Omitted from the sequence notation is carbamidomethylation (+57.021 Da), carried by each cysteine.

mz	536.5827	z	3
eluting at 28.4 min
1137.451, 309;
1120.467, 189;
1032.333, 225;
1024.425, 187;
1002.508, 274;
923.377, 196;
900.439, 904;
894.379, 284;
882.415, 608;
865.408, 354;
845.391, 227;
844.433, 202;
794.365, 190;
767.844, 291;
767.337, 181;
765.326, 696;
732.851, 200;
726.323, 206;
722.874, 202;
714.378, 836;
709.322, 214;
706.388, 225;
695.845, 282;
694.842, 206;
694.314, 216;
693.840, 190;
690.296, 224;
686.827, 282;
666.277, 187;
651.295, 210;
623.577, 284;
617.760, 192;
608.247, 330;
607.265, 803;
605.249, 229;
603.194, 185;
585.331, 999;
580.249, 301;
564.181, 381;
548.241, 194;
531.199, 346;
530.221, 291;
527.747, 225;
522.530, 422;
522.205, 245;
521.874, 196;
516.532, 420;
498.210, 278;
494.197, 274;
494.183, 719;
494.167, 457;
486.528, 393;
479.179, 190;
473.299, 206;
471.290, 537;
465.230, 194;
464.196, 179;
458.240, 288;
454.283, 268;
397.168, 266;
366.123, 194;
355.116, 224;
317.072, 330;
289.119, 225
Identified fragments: y5+ = 585.331, y8+ = 900.439, y6+ = 714.378, b5-H2O+ = 607.265, b4-H2O+ = 494.183, b7+ = 765.326, y8-H2O+ = 882.415, y4+ = 471.290, b5-NH3+ = 608.247, b10+ = 1137.451, b8+ = 894.379, b3+ = 397.168, b6-H2O+ = 690.296, b11++ = 617.760
Best candidate: QHMDIT[Dehydrated]GEENPLNK
Match confidence: uncertain
Next best: QHMD[Dehydrated]ITGEENPLNK (outside chance); QHMDITGE[Dehydrated]ENPLNK (outside chance)
Localization is not certain.
Protein match: Aminopeptidase B (RNPEP, Q9H4A4); Position in protein: 381-394

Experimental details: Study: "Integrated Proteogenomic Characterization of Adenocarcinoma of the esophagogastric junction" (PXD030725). The sample was taken from Homo sapiens. Experimental condition: material: esophagogastric junction tissue. Protease used: trypsin. The experiment used autoflex as its mass spectrometer.